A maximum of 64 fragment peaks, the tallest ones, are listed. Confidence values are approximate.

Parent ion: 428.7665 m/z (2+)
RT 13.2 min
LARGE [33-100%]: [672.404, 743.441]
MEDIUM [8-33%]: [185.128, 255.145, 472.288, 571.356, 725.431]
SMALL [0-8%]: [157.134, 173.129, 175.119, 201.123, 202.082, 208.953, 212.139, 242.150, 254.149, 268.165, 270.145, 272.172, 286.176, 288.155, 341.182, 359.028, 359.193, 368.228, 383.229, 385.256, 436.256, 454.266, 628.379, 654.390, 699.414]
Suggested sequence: LASLLSPR, leaning; alternatively LSALSLPR, doubtful
Different peptides fit this precursor.
Fragment annotation, taking the likeliest candidate:
175.119: y1
272.172: y2
472.288: y4
672.404: y6
743.441: y7
185.128: b2
255.145: y2-NH3
654.390: y6-H2O
725.431: y7-H2O
254.149: b3-H2O
157.134: a2
173.129: internal-SL-CO
201.123: internal-SL

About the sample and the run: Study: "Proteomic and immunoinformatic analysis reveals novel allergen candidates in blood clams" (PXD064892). Digest: trypsin. For these measurements the instrument was Orbitrap Exploris 240.